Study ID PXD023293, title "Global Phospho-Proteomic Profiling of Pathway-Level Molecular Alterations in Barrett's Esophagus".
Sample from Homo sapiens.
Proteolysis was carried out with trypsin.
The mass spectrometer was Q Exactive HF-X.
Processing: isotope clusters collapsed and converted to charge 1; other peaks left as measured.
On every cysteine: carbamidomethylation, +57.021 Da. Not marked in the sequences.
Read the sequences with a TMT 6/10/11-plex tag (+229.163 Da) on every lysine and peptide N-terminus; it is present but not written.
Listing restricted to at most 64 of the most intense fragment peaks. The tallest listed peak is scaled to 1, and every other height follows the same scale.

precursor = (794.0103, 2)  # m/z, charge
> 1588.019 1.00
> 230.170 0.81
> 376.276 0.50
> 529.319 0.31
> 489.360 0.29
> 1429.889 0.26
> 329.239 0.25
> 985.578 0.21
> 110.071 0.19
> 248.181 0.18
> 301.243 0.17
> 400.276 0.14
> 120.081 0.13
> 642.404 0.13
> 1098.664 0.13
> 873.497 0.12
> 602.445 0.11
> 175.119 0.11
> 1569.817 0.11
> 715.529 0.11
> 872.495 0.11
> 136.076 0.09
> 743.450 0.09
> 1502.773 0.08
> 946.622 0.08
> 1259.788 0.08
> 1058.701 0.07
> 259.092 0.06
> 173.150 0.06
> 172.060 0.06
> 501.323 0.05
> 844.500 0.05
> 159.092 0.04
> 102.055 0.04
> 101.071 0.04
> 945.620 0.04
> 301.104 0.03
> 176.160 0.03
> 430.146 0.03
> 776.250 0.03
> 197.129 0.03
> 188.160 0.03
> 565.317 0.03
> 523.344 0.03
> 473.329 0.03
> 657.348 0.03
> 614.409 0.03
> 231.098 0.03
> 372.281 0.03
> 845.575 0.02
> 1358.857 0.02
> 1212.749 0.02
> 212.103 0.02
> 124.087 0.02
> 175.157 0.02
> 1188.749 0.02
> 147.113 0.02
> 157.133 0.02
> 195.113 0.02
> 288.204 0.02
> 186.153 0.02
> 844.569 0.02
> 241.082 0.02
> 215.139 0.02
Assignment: VAEITELILK
Match confidence: confident
Alternative assignments: none close
PTMs: only the fixed ones; Chemical formula: C68[13C]8H133N13[15N]2O20; Mass error: +0.0 ppm; Bonds covered: 9 of 9; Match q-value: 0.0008; Source protein: Exosome complex component RRP45 (EXOSC9, Q06265); Species: Homo sapiens
Fragment ions: 376.276 (y1) | 489.360 (y2) | 602.445 (y3) | 715.529 (y4) | 844.569 (y5) | 945.620 (y6) | 1058.701 (y7) | 329.239 (b1) | 400.276 (b2) | 529.319 (b3) | 642.404 (b4) | 743.450 (b5) | 872.495 (b6) | 985.578 (b7) | 1098.664 (b8) | 301.243 (a1) | 372.281 (a2) | 501.323 (a3) | 614.409 (a4) | 844.500 (a6) | 102.055 (Imm-E) | 230.170 (cleaved tag)